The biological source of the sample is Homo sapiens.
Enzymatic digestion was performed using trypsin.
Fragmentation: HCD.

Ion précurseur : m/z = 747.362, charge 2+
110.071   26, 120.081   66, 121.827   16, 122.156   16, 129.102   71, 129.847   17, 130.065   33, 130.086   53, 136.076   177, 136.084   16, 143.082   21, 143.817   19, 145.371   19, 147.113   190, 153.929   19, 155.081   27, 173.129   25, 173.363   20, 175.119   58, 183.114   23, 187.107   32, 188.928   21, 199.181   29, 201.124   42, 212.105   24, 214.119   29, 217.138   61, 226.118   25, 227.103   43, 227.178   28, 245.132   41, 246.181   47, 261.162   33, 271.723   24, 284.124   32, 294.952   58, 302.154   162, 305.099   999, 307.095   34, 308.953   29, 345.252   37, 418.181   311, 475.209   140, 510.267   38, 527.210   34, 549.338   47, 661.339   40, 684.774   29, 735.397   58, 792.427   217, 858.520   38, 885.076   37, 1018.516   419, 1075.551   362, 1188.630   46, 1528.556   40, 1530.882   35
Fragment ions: 120.081 (F immonium), 129.102 (y1-18), 130.086 (y1-17), 147.113 (y1), 246.181 (y2), 284.124 (internal GPE), 302.154 (internal MLG), 345.252 (y3), 527.210 (internal PEGGEG), 549.338 (y5), 735.397 (y7), 792.427 (y8), 1018.516 (y10), 1075.551 (y11), 1188.630 (y12)
ID: (+43.01)-MMLGPEGGEGFVVK 99%
Modifications: carbamylation on the N-terminus
Molecular formula: C65H104N16O20S2
Cleavages seen: 9 of 13
Taxon: Homo sapiens
Precursor neutral mass: 1492.709 Da